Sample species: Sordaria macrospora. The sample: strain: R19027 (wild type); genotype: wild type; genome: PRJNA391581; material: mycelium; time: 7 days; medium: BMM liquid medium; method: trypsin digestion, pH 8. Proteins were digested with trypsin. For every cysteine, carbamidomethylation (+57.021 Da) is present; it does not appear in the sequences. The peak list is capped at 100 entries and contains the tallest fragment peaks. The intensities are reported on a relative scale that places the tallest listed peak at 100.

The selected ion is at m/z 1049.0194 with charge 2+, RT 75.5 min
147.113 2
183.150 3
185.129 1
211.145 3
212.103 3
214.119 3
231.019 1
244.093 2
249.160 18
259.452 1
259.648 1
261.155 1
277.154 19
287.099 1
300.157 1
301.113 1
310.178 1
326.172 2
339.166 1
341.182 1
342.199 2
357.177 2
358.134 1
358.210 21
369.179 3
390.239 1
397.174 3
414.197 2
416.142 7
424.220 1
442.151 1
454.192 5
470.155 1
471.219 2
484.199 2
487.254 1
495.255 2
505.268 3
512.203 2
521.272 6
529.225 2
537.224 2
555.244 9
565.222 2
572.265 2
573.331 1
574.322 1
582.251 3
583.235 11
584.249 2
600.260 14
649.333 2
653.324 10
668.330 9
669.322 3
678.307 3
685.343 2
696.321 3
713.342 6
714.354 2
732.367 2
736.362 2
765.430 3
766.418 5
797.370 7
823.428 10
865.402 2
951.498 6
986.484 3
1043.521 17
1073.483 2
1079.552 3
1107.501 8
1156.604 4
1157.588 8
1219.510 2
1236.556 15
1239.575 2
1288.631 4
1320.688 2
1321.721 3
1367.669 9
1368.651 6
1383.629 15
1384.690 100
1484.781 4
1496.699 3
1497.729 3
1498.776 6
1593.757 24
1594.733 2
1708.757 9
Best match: LADGNEIPMLGYGLGTANYK, probability 99%
Precursor mass error: -0.3 ppm | Share of listed intensity explained: 46% | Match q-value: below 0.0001 | Precursor neutral mass: 2096.024 Da | Order taken from the database: L1-A2, P8-M9, G15-T16
Assigned peaks: 147.113 [y1]; 183.150 [IP-CO internal]; 185.129 [b2]; 211.145 [IP internal]; 244.093 [NE internal]; 287.099 [DGN internal]; 300.157 [b3]; 301.113 [GNE internal]; 310.178 [y2]; 339.166 [b4-H2O]; 357.177 [b4]; 358.134 [ADGN internal]; 414.197 [GNEI internal]; 416.142 [DGNE internal]; 424.220 [y3]; 454.192 [b5-NH3]; 471.219 [b5]; 495.255 [y4]; 572.265 [a6]; 582.251 [b6-H2O]; 583.235 [b6-NH3]; 600.260 [b6]; 653.324 [y6]; 696.321 [b7-NH3]; 713.342 [b7]; 766.418 [y7]; 823.428 [y8]; 986.484 [y9]; 1043.521 [y10]; 1156.604 [y11]; 1367.669 [y13-NH3]; 1384.690 [y13]
Likely co-fragmented peptide: YLLDPLFENQESGAYPNK (2+), giving 261.155 [y2]; 277.154 [b2]; 358.210 [y3]; 390.239 [b3]; 505.268 [b4]; 521.272 [y4]; 649.333 [y6]; 736.362 [y7]; 865.402 [y8]; 1107.501 [y10]; 1236.556 [y11]; 1496.699 [y13]; 1593.757 [y14]